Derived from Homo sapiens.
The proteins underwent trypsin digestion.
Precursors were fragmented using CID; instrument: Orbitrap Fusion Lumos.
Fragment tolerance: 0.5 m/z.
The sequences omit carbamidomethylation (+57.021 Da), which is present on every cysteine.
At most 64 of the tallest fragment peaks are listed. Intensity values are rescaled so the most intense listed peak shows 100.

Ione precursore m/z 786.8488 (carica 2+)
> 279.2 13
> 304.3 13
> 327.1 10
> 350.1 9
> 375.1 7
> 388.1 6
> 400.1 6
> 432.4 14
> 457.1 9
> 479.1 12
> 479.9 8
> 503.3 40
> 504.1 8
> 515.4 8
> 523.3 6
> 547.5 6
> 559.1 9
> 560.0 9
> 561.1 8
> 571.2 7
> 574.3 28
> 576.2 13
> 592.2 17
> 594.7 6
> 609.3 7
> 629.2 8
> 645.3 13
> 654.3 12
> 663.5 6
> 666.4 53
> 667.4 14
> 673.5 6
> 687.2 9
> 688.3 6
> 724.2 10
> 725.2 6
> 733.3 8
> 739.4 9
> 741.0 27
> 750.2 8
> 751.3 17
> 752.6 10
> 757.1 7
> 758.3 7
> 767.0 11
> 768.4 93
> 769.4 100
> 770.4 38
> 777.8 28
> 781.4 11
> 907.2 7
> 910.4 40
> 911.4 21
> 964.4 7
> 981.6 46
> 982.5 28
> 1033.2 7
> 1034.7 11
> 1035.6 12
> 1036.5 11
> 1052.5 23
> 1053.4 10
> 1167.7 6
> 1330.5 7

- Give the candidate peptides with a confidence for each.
  EIM(diox)DAAEDYAKER [90%]

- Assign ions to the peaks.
    304.3 y2
  388.1 b3-H2O
  432.4 y3
  503.3 y4
  504.1 y4 M+1
  574.3 b5-H2O
  592.2 b5
  645.3 b6-H2O
  663.5 b6
  666.4 y5
  667.4 y5 M+1
  777.8 precursor-H2O^2
  781.4 y6
  907.2 b8
  910.4 y7
  911.4 y7 M+1
  964.4 y8-NH3
  981.6 y8
  982.5 y8 M+1
  1035.6 y9-NH3
  1052.5 y9
  1053.4 y9 M+1
  1167.7 y10
  1330.5 y11

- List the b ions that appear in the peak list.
  b5, b6 and b8.

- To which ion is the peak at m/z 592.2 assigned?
  m/z 592.2 is assigned as b5, that is, the first 5 residues (EIMDA), charge 1+.